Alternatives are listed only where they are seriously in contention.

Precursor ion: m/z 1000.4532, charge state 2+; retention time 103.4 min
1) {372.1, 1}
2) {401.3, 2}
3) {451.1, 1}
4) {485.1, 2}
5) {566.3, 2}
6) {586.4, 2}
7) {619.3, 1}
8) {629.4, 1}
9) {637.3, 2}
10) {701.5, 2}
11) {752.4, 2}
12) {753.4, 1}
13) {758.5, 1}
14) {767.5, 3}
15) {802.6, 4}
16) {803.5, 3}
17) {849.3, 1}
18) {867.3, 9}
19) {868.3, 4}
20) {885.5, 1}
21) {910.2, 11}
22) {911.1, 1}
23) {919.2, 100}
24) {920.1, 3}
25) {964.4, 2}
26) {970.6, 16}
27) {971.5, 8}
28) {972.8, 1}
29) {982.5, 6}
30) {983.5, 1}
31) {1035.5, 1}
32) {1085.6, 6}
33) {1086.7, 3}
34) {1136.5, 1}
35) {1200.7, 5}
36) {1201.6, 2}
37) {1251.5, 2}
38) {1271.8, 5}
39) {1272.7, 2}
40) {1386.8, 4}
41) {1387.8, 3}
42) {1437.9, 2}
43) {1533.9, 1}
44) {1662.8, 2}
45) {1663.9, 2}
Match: MTAFDADDPATDNALLRY
Reliability: 90%
Modifications: none; Chemical formula: C86H130N22O31S; Theoretical neutral mass: 1998.8993 Da; Mass error: -3.7 ppm; Matched intensity: 18%; From protein: Cadherin-13 (CDH13, P55290); Location: 267-284; Order not fixed by the main ion series: M1-D5, N13-L16
Ion assignments:
ion	m/z
b17^2	910.2
b8	867.3
b8+i	868.3
b7	752.4
b16	1662.8
b6	637.3
b16+i	1663.9
b5	566.3
b9	964.4
b12	1251.5
b10	1035.5
b8-H2O	849.3
b7+i	753.4
b6-H2O	619.3
b11	1136.5

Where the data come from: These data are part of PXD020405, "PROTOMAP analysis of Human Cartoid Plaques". This one is from Homo sapiens. Conditions of this sample: material: carotid atherosclerotic plaque tissue; clinical group: carotid atherosclerosis; method: SDS-PAGE in-gel tryptic digest, label-free LC-MS/MS; fraction: gel band 6. The digesting enzyme was trypsin. Fragmentation type: CID. Fragment m/z values are accurate only to about 0.5.